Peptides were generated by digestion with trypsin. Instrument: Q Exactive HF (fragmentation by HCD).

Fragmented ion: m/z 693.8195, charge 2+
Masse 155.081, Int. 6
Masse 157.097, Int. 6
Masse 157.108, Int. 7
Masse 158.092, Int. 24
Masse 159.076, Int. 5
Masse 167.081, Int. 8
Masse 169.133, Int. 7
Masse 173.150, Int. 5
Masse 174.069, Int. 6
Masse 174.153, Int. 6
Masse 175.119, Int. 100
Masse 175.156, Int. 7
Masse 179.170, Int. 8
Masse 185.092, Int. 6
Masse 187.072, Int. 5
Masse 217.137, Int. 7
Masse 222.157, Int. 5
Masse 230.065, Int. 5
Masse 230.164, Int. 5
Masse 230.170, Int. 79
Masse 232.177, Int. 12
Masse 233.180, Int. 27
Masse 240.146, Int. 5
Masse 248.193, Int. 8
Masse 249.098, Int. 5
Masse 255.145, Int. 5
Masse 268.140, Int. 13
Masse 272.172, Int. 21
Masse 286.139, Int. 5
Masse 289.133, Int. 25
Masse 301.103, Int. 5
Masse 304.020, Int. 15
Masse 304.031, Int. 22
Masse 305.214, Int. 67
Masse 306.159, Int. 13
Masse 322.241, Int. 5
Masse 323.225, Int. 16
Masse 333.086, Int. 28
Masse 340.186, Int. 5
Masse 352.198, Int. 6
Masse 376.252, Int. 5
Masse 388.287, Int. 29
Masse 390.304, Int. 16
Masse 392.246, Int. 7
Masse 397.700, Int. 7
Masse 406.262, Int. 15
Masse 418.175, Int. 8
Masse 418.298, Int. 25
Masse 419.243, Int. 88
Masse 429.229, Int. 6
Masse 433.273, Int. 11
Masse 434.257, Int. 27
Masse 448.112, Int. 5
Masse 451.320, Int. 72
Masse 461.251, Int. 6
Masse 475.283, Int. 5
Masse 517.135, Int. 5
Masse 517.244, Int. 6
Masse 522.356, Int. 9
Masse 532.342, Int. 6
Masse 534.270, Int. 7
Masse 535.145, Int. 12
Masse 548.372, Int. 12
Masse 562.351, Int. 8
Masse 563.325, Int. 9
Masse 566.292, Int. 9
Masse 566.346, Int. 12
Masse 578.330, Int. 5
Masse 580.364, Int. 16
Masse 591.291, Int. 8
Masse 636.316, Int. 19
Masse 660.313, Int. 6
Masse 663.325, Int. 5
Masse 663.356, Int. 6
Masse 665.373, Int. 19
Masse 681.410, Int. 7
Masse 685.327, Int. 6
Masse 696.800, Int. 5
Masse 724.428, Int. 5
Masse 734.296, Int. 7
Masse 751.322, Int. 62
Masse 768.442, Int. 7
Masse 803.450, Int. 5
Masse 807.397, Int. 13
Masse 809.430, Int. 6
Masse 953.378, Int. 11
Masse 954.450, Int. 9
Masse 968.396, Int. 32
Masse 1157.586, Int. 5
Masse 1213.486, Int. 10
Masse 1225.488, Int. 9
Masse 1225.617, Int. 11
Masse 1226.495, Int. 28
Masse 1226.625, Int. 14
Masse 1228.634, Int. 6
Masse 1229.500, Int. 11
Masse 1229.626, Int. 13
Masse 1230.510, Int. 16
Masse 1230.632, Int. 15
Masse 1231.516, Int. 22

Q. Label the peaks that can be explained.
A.
| m/z | ion |
|---|---|
| 157.108 | y1-H2O |
| 158.092 | y1-NH3 |
| 175.119 | y1 |
| 286.139 | int(GDI) |
| 289.133 | y2-NH3 |
| 305.214 | whole tag |
| 306.159 | y2 |
| 333.086 | int(DC[Carbamidomethyl]G) |
| 406.262 | a1 |
| 419.243 | y3 |
| 434.257 | b1 |
| 448.112 | int(DC[Carbamidomethyl]GD) |
| 517.244 | y4-NH3 |
| 534.270 | y4 |
| 591.291 | y5 |
| 636.316 | b3 |
| 734.296 | y6-NH3 |
| 751.322 | y6 |
| 953.378 | y8 |
| 968.396 | b6 |

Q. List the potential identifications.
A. [TMTpro]-ESDC[Carbamidomethyl]GDIMR
Confidence: 99%

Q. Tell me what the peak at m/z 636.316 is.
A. That peak, m/z 636.316, is b3: the first 3 residues (ESD), charge 1+.